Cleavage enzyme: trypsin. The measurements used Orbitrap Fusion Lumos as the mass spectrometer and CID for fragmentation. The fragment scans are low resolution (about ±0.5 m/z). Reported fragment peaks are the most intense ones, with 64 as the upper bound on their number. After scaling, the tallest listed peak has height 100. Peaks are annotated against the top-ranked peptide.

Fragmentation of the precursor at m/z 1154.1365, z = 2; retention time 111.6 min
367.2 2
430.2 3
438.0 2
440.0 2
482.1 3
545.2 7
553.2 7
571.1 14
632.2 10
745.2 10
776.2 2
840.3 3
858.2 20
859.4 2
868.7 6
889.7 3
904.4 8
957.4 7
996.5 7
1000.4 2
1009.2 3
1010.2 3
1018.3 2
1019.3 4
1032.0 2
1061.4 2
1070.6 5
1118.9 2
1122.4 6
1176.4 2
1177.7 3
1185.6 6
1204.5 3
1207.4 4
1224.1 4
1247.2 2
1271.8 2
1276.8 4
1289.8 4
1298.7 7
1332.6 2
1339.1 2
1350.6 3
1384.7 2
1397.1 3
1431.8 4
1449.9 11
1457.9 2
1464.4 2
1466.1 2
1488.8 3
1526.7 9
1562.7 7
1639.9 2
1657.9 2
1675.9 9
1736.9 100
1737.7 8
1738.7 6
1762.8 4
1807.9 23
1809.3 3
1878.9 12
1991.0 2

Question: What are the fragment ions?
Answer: 1736.9 y15+ | 1807.9 y16+ | 858.2 y8+ | 571.1 b6+ | 1878.9 y17+ | 745.2 y7+ | 632.2 y6+ | 1526.7 y13+ | 1675.9 b15+ | 904.4 y16++ | 1737.7 y15+ iso1 | 553.2 b6-H2O+ | 1562.7 b14+ | 545.2 y5+ | 996.5 y18++ | 957.4 y9+ | 1298.7 y12+ | 1185.6 y11+ | 1122.4 b10+ | 1070.6 y10+ | 1431.8 b13-H2O+ | 1762.8 b16+ | 482.1 b5-H2O+ | 1350.6 b12+ | 430.2 y4+ | 840.3 y8-H2O+ | 859.4 y8+ iso1 | 1991.0 b18+ | 1639.9 y14+ | 1332.6 b12-H2O+ | 1657.9 b15-H2O+

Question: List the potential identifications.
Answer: DSILAAPLC(nem)LDLVLLSDLAAR
Match confidence: confident, 99%

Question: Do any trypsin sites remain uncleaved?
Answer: Zero.